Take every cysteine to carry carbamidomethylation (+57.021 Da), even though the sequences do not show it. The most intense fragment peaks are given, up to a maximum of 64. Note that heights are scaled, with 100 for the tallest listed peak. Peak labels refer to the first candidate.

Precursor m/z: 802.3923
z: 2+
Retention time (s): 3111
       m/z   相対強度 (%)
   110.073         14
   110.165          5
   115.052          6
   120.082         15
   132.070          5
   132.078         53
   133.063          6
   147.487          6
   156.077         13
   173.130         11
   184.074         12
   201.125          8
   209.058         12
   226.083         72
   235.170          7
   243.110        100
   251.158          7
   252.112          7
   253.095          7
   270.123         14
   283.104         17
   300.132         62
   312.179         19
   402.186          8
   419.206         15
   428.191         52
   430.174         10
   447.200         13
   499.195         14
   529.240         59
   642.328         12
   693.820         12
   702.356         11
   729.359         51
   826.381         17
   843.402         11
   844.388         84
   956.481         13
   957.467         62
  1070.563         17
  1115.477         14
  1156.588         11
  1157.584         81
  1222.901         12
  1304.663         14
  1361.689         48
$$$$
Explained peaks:
y1: 156.08
y2: 270.12
y4: 428.19
y5: 529.24
y6: 642.33
y7: 729.36
y8: 844.39
y9: 957.47
y10: 1070.56
y11: 1157.58
y12: 1304.66
y13: 1361.69
b2: 243.11
b3: 300.13
b4: 447.20
y2-18: 252.11
y2-17: 253.10
y8-18: 826.38
b2-17: 226.08
b3-17: 283.10
b4-17: 430.17
a4: 419.21
internal SL-28: 173.13
internal SL: 201.13
immonium H: 110.07
immonium F: 120.08
Assignment: NQGFSLLN(deam)SLTGTNH (confident)
Calculated monoisotopic mass: 1602.7638 Da | Error: +3.9 ppm | Share of listed intensity explained: 78% | Source protein: Alpha- and gamma-adaptin-binding protein p34 (AAGAB, Q6PD74) | Position in protein: 181-195 | Protein's organism: Homo sapiens | Observed mass: 1602.770 Da | Order not shown by the fragments: N1-Q2, G12-T13

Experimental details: The sample derives from Homo sapiens. Precursor fragmentation: HCD.